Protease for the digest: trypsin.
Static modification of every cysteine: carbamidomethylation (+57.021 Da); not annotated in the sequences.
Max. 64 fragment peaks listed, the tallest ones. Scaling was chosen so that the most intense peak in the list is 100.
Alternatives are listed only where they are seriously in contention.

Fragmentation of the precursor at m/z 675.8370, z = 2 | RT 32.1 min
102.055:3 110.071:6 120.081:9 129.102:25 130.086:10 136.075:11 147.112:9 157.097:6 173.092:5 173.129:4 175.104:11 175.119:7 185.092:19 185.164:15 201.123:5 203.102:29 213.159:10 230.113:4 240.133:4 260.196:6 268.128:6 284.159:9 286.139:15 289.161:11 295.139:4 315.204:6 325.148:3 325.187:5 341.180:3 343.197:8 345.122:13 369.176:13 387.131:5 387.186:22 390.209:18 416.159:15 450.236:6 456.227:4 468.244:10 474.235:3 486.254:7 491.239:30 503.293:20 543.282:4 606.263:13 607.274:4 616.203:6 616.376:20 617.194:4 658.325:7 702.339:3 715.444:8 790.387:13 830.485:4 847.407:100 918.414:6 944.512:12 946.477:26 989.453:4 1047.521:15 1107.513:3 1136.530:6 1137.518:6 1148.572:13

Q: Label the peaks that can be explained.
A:
847.407	y8
491.239	y4
203.102	b2
946.477	y9
129.102	int. VG-CO
387.186	b4-H2O
185.092	b2-H2O
1047.521	y10
286.139	b3-H2O
606.263	y5
1148.572	y11
790.387	y7
486.254	b5-H2O
175.119	y1
157.097	int. VG
201.123	int. TV
173.129	int. TV-CO
543.282	b6-H2O

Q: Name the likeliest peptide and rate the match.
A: TTTTVGLADGMQR
Estimated probability: 99%
Close rivals: none

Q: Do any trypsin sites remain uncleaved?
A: The peptide contains none.

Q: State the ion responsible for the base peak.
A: That's y8 at m/z 847.407, in other words the last 8 residues (GLADGMQR), charge 1+.

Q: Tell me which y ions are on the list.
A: y1, y4, y5, y7, y8, y9, y10 and y11.

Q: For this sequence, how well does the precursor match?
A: Referenced to the computed m/z of 675.8377, the error is -1.1 ppm.